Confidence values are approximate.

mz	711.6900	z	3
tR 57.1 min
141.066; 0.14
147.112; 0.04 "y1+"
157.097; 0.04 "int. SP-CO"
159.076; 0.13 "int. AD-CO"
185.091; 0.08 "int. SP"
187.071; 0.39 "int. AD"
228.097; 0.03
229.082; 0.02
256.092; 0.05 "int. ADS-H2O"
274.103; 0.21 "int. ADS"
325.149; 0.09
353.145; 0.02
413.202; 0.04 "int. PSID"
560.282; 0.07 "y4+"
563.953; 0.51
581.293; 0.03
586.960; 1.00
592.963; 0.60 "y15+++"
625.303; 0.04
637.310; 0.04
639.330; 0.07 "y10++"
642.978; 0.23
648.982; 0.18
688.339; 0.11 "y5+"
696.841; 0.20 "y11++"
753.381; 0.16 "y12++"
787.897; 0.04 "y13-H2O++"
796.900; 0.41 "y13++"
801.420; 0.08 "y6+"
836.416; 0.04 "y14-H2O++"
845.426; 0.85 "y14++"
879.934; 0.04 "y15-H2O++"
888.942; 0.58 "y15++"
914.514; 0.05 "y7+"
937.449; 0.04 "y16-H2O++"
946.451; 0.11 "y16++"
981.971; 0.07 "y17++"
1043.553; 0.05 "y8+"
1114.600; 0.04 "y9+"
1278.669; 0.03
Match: [Acetyl]-KADSPSIDYAELLQHFEK
Certainty: good, 90%
Molecular formula: C96H145N23O32
Calculated monoisotopic mass: 2132.0426 Da
Source protein: Protein VAC14 homolog (VAC14, Q08AM6)
Protein positions: 740-757
Precursor neutral mass: 2132.048 Da

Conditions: Taxonomy: Homo sapiens. Method used for fragmentation: HCD.